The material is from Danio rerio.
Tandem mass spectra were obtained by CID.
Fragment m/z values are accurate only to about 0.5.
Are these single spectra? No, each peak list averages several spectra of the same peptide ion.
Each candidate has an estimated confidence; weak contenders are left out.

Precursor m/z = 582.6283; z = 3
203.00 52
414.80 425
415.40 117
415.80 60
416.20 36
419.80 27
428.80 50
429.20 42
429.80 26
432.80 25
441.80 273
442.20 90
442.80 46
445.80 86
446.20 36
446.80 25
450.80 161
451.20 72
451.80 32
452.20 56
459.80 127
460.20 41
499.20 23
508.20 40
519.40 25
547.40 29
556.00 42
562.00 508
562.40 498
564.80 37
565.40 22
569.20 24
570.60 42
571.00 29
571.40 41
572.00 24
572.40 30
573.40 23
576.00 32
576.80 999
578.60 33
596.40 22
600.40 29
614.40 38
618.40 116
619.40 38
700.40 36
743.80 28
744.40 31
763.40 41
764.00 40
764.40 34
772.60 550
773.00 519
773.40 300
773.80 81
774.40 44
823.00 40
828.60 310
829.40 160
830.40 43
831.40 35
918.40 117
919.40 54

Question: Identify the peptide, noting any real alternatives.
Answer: {"TTGSSSHFLPIVQEDK": "99%"}

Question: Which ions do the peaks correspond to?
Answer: [(203.00, "b2"), (414.80, "y7++"), (450.80, "b9-H2O++"), (459.80, "b9++"), (519.40, "y4"), (576.80, "precursor-H2O+++"), (614.40, "b12++"), (618.40, "y5"), (619.40, "y5 isotope"), (700.40, "y12++"), (772.60, "y14++"), (823.00, "y15++"), (828.60, "y7"), (829.40, "y7 isotope"), (918.40, "b9"), (919.40, "b9 isotope")]

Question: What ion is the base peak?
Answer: m/z 576.80, ion precursor-H2O+++, the whole peptide after loss of water.